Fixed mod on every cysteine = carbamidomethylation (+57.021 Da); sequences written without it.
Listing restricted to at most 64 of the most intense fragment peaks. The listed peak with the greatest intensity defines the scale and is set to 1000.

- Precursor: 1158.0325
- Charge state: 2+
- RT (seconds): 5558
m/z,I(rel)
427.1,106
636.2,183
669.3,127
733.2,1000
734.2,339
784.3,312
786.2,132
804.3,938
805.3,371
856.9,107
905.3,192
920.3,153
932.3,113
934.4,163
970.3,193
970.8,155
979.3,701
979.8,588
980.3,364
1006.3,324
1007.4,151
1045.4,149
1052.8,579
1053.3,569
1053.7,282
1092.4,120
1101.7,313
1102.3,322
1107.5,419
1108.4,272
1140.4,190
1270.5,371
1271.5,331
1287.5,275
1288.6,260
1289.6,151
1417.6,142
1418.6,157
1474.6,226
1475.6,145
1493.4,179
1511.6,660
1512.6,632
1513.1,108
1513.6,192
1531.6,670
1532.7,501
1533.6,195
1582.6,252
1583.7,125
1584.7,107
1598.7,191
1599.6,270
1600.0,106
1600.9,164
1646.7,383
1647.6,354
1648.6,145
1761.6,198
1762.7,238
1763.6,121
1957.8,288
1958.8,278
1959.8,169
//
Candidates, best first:
* IPFPVDDGGFYTSDAPGFEGAR - secure
Modifications: none | Chemical formula: C106H147N25O34 | Monoisotopic mass: 2314.0542 Da | Precursor error: -1.6 ppm | Cleavages seen: 14 of 21 | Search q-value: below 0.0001 | Observed mass: 2314.050 Da | Residues whose order the peaks leave open: P4-V5, S13-D14, G17-R22
Peak identities: y6 at 636.2 | b6 at 669.3 | y7 at 733.2 | y7 M+1 at 734.2 | b7 at 784.3 | y8-18 at 786.2 | y8 at 804.3 | y8 M+1 at 805.3 | y19^2 at 979.3 | y10 at 1006.3 | y10 M+1 at 1007.4 | b10 at 1045.4 | y20^2 at 1052.8 | y21^2 at 1101.7 | y11 at 1107.5 | y11 M+1 at 1108.4 | y12 at 1270.5 | y12 M+1 at 1271.5 | y13 at 1417.6 | y13 M+1 at 1418.6 | y14 at 1474.6 | y14 M+1 at 1475.6 | b14 at 1511.6 | b14 M+1 at 1512.6 | y15 at 1531.6 | y15 M+1 at 1532.7 | b15 at 1582.6 | b15 M+1 at 1583.7 | y16 at 1646.7 | y16 M+1 at 1647.6 | y17 at 1761.6 | y17 M+1 at 1762.7 | y19 at 1957.8 | y19 M+1 at 1958.8

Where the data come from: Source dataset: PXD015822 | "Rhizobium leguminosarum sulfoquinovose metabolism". Sample organism: Rhizobium cf. leguminosarum. The study examines how Rhizobium leguminosarum metabolises sulfoquinovose by comparing whole-cell proteomes of cultures grown with and without sulfoquinovose. Five biological replicates per growth condition were analysed by label-free quantification. Proteins were cut into peptides with trypsin. Spectra were acquired by CID fragmentation; the instrument was LTQ Orbitrap Elite. Fragment tolerance: 0.5 m/z.